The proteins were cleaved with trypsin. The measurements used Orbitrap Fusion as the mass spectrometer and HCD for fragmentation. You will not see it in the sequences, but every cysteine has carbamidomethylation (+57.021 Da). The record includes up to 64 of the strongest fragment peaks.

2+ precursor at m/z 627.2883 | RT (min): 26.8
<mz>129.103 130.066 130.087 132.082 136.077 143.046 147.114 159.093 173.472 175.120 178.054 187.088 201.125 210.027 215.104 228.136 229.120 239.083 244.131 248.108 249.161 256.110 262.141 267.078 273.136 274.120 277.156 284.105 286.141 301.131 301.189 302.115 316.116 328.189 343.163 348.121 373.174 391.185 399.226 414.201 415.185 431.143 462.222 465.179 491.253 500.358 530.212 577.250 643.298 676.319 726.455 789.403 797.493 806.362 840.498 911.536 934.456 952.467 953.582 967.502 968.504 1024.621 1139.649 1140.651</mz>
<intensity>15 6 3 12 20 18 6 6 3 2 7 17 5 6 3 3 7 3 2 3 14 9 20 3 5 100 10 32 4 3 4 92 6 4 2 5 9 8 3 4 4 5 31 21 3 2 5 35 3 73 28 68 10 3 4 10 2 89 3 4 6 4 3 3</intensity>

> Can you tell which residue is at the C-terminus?
Lysine, i.e. K.

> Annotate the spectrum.
- y1 +K, 147.114
- y2 +D, 262.141
- y3 +E, 391.185
- y4 +A, 462.222
- y5 +D, 577.250
- y6 +V, 676.319
- y7 +I, 789.403
- y8 +Y, 952.467
- b2 +DW, 302.115
- b3 +Y, 465.179
- y1-H2O, 129.103
- y1-NH3, 130.087
- y2-H2O, 244.131
- y3-H2O, 373.174
- y8-H2O, 934.456
- b2-H2O, 284.105
- a2, 274.120
- int VD, 215.104
- int YI-CO, 249.161
- int YI, 277.156
- int VDA, 286.141
- int DAE, 316.116
- int IVD, 328.189
- int IVDA, 399.226
- int VDAE, 415.185
- int DAED, 431.143
- int YIVD, 491.253
- immonium Y, 136.077
- immonium W, 159.093

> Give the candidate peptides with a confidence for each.
DWYIVDAEDK
Certainty: secure, 99%